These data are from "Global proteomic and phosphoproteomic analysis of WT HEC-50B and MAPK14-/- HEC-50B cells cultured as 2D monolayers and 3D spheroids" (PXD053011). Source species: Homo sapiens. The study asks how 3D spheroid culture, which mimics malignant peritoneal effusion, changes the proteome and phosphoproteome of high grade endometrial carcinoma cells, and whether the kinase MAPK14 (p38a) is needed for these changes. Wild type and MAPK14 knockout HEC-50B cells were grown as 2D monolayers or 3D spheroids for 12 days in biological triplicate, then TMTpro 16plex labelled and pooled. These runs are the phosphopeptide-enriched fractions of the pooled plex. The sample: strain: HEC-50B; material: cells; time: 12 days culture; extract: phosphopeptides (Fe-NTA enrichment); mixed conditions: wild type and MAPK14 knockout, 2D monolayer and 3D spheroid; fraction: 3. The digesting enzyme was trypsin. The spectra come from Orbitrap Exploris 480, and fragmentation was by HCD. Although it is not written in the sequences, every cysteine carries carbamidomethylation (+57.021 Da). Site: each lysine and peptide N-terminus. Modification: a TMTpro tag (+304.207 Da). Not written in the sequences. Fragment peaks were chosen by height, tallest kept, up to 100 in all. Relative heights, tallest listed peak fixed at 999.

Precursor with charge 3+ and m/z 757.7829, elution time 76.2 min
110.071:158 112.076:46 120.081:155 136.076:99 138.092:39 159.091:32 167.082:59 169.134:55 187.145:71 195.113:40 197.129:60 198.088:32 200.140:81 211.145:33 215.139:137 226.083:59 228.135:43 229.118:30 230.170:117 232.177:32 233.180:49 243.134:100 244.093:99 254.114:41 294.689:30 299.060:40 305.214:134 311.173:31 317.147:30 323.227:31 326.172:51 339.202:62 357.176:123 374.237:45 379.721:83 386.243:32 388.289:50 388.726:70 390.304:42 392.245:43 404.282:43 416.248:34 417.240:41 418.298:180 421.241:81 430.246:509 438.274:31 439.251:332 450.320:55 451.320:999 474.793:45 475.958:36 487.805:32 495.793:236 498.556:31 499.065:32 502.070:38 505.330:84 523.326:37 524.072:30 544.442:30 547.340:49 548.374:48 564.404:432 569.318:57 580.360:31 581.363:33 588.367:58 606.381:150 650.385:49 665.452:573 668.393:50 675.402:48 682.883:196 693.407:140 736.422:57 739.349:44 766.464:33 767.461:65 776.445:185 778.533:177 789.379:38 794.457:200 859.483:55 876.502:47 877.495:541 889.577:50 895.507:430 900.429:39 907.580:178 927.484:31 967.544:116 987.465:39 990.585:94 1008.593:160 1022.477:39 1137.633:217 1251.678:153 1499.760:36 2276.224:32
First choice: LSTSTTIENIEITIK, 0.99
Formula: C88[13C]14H177N19[15N]4O33
Monoisotopic mass: 2270.3230 Da
Mass error: +1.7 ppm
Cleavages seen: 14 of 14
Protein match: Gamma-adducin (ADD3, Q9UEY8)
Neutral mass: 2270.327 Da
Order taken from the database: none
Peaks accounted for: int. TI-28 = 187.145; int. TI-18 = 197.129; int. NI-28 = 200.140; int. TI = 215.139; int. EN-18 = 226.083; int. NI = 228.135; int. IE = 243.134; int. EN = 244.093; whole tag = 305.214; int. IEN = 357.176; a1 = 390.304; b1 = 418.298; y1 = 451.320; b2 = 505.330; y2 = 564.404; b3-18 = 588.367; b3 = 606.381; y3 = 665.452; b4-18 = 675.402; b4 = 693.407; a5 = 766.464; b5-18 = 776.445; y4 = 778.533; b5 = 794.457; b6-18 = 877.495; y5-18 = 889.577; b6 = 895.507; y5 = 907.580; b7-18 = 990.585; b7 = 1008.593; b8 = 1137.633; b9 = 1251.678